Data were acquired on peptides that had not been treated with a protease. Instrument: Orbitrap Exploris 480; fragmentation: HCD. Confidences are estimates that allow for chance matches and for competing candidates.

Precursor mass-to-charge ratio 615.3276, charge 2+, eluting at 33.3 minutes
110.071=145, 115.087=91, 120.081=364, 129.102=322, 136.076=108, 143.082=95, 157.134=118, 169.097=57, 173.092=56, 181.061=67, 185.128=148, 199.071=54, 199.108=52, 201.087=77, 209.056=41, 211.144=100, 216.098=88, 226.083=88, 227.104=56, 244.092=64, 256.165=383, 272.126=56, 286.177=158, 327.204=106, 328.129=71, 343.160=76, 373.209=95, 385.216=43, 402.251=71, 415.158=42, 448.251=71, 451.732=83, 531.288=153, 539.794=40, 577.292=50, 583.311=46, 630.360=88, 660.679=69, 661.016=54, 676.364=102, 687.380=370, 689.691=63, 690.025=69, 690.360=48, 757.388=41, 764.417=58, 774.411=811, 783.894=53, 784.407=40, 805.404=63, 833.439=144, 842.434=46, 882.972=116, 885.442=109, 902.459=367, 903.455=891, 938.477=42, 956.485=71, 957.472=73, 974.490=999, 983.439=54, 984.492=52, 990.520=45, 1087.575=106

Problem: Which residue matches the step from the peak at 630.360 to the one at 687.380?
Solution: A gap of 57.020 fits glycine (G), residue mass 57.021.

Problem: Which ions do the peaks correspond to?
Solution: {"a2+": 115.087, "b2+": 143.082, "int. AI-CO": 157.134, "int. AE-CO": 173.092, "int. AI": 185.128, "int. AE": 201.087, "b3+": 256.165, "b4+": 327.204, "y3-NH3+": 385.216, "y3+": 402.251, "y4+": 531.288, "y5+": 630.360, "y6+": 687.380, "y7-NH3+": 757.388, "y7+": 774.411, "y8-H2O+": 885.442, "y8+": 903.455, "y9-H2O+": 956.485, "y9-NH3+": 957.472, "y9+": 974.490, "y10+": 1087.575}

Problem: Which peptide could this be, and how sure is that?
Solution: AAIAESGVERQV
Reliability: secure
Alternative assignments: -

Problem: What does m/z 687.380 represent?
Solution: Peak at m/z 687.380, assigned y6+: the last 6 residues (GVERQV), charge 1+.

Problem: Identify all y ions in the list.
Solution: y3, y4, y5, y6, y7, y8, y9 and y10.

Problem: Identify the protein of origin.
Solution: Proteasome subunit beta type-6 (PSMB6, P28072, Homo sapiens), residues 211 to 222.

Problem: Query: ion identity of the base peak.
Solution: The peak at m/z 974.490 is assigned to y9+, which represents the last 9 residues (AESGVERQV), charge 1+.